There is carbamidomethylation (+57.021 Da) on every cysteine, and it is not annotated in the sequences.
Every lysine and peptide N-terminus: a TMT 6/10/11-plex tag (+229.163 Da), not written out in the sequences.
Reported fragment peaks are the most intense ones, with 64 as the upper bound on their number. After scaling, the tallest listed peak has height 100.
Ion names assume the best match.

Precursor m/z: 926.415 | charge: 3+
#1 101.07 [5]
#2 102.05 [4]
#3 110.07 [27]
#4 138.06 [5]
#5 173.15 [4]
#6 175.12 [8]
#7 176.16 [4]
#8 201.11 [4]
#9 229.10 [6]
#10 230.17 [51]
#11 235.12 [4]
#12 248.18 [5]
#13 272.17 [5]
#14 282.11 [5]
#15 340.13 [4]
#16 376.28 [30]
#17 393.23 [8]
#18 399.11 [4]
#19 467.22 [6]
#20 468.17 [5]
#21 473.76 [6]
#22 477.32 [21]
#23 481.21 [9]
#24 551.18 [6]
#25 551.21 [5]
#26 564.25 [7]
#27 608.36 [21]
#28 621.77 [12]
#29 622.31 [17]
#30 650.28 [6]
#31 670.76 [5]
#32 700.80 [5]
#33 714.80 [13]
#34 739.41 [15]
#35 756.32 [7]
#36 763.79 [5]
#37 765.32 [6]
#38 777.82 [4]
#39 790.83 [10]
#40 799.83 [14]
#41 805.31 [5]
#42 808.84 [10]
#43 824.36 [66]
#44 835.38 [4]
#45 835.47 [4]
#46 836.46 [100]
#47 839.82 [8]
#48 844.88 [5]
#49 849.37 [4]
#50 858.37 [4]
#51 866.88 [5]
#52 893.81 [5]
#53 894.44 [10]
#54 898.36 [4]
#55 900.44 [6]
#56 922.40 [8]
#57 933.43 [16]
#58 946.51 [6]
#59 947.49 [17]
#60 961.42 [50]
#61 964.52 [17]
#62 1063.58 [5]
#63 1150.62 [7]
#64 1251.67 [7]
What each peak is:
* 376.28 = y_1
* 477.32 = y_2
* 608.36 = y_3
* 739.41 = y_4
* 836.46 = y_5
* 964.52 = y_6
* 1063.58 = y_7
* 1150.62 = y_8
* 1251.67 = y_9
* 393.23 = b_1
* 622.31 = b_4
* 824.36 = b_6
* 961.42 = b_7
* 481.21 = b_7^2+
* 670.76 = b_10^2+
* 763.79 = b_12^2+
* 946.51 = y_6-H2O
* 947.49 = y_6-NH3
* 473.76 = y_6-H2O^2+
* 564.25 = b_9-H3PO4^2+
* 621.77 = b_10-H3PO4^2+
* 650.28 = b_11-H3PO4^2+
* 714.80 = b_12-H3PO4^2+
* 765.32 = b_13-H3PO4^2+
* 805.31 = b_13-H2O^2+
* 808.84 = b_14-H3PO4^2+
* 858.37 = b_15-H3PO4^2+
* 898.36 = b_15-H2O^2+
* 922.40 = b_16-H3PO4^2+
* 933.43 = a_7
* 201.11 = internal-PM-CO
* 229.10 = internal-PM
* 235.12 = internal-HP
* 101.07 = Q immonium
* 102.05 = E immonium
* 110.07 = H immonium
* 230.17 = tag ion
Sequences that fit:
- YGGDSDHPS(+79.97)DGETSVQPMMTK (prob. 99%)
Elemental formula: C107[13C]8H180N27[15N]2O44PS2
Calculated mass: 2776.2127 Da
Backbone bonds with an ion: 14 of 20
Measured neutral mass: 2776.223 Da

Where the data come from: Source organism: Rattus norvegicus. Recorded for this sample: strain: INS-1E; material: cell lysate; medium: Krebs-Ringer bicarbonate HEPES buffer; extract: TiO2 phosphopeptide-enriched; multiplexed conditions: high glucose 16.7 mM and low glucose 2.5 mM at 5, 30 and 60 min. The sample was digested using trypsin. Mass spectrometer used: LTQ Orbitrap Elite.